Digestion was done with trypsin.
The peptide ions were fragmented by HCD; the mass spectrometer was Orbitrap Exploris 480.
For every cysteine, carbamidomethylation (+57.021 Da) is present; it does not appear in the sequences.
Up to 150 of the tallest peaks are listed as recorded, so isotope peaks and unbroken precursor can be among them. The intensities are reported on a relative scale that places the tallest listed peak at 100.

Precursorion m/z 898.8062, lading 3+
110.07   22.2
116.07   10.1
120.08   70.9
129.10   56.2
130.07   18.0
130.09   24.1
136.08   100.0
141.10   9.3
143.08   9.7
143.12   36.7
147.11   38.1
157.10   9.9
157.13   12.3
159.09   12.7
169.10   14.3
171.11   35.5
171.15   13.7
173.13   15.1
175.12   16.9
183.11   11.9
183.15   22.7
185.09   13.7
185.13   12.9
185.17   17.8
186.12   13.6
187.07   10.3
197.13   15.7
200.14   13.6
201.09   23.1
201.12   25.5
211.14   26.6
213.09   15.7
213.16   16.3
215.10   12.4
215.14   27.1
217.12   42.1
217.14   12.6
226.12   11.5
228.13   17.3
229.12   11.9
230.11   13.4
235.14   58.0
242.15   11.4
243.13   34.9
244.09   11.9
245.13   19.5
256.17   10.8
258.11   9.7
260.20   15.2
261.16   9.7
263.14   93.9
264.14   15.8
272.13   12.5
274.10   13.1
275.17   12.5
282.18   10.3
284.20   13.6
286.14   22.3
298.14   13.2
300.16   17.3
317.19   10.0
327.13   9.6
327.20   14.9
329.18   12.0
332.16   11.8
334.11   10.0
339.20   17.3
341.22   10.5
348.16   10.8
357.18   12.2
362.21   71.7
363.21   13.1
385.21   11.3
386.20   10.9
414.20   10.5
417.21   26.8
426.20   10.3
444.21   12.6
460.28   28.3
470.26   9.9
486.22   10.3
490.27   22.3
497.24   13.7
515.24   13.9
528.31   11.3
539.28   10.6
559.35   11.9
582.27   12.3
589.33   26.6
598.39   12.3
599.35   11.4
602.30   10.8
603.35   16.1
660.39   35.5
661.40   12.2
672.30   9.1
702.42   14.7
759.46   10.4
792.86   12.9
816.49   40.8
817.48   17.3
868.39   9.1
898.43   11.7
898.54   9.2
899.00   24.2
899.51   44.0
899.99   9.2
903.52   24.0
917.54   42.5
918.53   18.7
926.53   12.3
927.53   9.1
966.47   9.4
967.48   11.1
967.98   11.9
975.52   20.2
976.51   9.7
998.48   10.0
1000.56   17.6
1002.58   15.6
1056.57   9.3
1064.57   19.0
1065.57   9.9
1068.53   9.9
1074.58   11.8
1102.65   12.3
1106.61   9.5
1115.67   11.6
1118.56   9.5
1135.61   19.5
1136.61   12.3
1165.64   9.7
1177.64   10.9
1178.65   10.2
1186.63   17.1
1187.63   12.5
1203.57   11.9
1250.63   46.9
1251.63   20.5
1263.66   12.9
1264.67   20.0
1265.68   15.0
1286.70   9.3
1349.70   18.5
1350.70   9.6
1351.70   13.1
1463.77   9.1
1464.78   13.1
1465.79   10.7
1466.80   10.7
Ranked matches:
  VYVVGAISDAVAAEVDAM(ox)TGVTVEALK	99%
PTMs: oxidation on M18
Elemental formula: C118H196N28O41S
Calculated monoisotopic mass: 2693.3833 Da
Mass error: +5.0 ppm
Taxon: Dehalobacter restrictus
Precursor neutral mass: 2693.397 Da
Peak identities: Y immonium at 136.08, b2 at 263.14, b3 at 362.21, a2 at 235.14, y1-18 at 129.10, y12 at 1250.63, y9 at 917.54, y8 at 816.49, y1 at 147.11, y6 at 660.39, y4 at 460.28, b6 at 589.33, y1-17 at 130.09, int(DAV) at 286.14, y12 13C at 1251.63, b10 at 975.52, b2-18 at 245.13, y11 at 1135.61, y10 at 1064.57, y9 13C at 918.53, y13 at 1349.70, int(VGA) at 228.13, int(AEV) at 300.16, y12-64 at 1186.63, b2 13C at 264.14, y2 at 260.20, int(VVGA) at 327.20, b7 at 702.42, int(SDA) at 274.10, b3 13C at 363.21, y13 13C2 at 1351.70, y12-64 13C at 1187.63, int(AAE) at 272.13, y11 13C at 1136.61, y6 13C at 661.40, int(DAVA) at 357.18, int(GAIS) at 329.18, y5 at 559.35, b11 at 1074.58, int(GAI) at 242.15, int(VVG) at 256.17, int(VGAI) at 341.22, y7 at 759.46, int(DAM(ox)) at 334.11, y10 13C at 1065.57, b10 13C at 976.51, y13 13C at 1350.70, b11-18 at 1056.57